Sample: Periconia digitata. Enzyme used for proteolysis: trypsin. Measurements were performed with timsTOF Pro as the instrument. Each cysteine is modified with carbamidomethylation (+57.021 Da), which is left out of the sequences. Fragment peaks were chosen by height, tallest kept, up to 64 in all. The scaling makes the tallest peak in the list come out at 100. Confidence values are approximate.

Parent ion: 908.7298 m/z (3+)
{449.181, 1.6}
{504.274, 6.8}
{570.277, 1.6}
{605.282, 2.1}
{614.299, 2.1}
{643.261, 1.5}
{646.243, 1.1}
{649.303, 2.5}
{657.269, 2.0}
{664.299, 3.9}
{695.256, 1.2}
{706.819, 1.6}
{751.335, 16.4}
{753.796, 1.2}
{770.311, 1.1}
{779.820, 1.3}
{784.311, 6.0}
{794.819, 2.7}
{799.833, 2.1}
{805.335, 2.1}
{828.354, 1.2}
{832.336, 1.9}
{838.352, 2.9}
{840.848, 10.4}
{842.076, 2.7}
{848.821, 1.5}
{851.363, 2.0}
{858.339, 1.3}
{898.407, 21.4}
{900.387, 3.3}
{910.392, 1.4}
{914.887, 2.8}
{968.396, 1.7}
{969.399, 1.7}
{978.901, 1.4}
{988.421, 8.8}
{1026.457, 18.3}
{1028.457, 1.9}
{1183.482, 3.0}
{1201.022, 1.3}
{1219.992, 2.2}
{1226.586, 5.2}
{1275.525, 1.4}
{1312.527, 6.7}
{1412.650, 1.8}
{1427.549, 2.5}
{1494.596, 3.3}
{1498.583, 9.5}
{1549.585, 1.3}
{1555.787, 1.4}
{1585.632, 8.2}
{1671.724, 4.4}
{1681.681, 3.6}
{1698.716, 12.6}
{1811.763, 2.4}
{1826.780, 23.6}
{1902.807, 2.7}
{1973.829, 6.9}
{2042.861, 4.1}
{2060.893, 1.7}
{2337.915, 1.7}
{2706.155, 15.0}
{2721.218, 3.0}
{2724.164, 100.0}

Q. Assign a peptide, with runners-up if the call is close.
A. WHGQCIDATNEDASLQFSCDTIR (firm, 99%)

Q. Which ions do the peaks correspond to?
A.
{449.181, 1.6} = b7++
{504.274, 6.8} = y4
{570.277, 1.6} = y9++
{605.282, 2.1} = y10-NH3++
{614.299, 2.1} = none
{643.261, 1.5} = none
{646.243, 1.1} = none
{649.303, 2.5} = y11++
{657.269, 2.0} = none
{664.299, 3.9} = y5
{695.256, 1.2} = none
{706.819, 1.6} = y12++
{751.335, 16.4} = y6
{753.796, 1.2} = none
{770.311, 1.1} = none
{779.820, 1.3} = none
{784.311, 6.0} = b14-H2O++
{794.819, 2.7} = none
{799.833, 2.1} = none
{805.335, 2.1} = none
{828.354, 1.2} = y14++
{832.336, 1.9} = none
{838.352, 2.9} = none
{840.848, 10.4} = b15-H2O++
{842.076, 2.7} = none
{848.821, 1.5} = none
{851.363, 2.0} = none
{858.339, 1.3} = none
{898.407, 21.4} = y7
{900.387, 3.3} = none
{910.392, 1.4} = none
{914.887, 2.8} = none
{968.396, 1.7} = b8
{969.399, 1.7} = b8 13C
{978.901, 1.4} = b17-NH3++
{988.421, 8.8} = none
{1026.457, 18.3} = y8
{1028.457, 1.9} = y18++
{1183.482, 3.0} = b10
{1201.022, 1.3} = y21++
{1219.992, 2.2} = none
{1226.586, 5.2} = y10
{1275.525, 1.4} = b22++
{1312.527, 6.7} = b11
{1412.650, 1.8} = y12
{1427.549, 2.5} = b12
{1494.596, 3.3} = none
{1498.583, 9.5} = b13
{1549.585, 1.3} = none
{1555.787, 1.4} = none
{1585.632, 8.2} = b14
{1671.724, 4.4} = none
{1681.681, 3.6} = b15-NH3
{1698.716, 12.6} = b15
{1811.763, 2.4} = none
{1826.780, 23.6} = b16
{1902.807, 2.7} = none
{1973.829, 6.9} = b17
{2042.861, 4.1} = b18-H2O
{2060.893, 1.7} = b18
{2337.915, 1.7} = none
{2706.155, 15.0} = none
{2721.218, 3.0} = none
{2724.164, 100.0} = p

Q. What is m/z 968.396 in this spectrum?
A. The peak at m/z 968.396 is assigned to b8, which represents the first 8 residues (WHGQCIDA), charge 1+.

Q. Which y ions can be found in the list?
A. y4, y5, y6, y7, y8, y9, y10, y11, y12, y14, y18 and y21.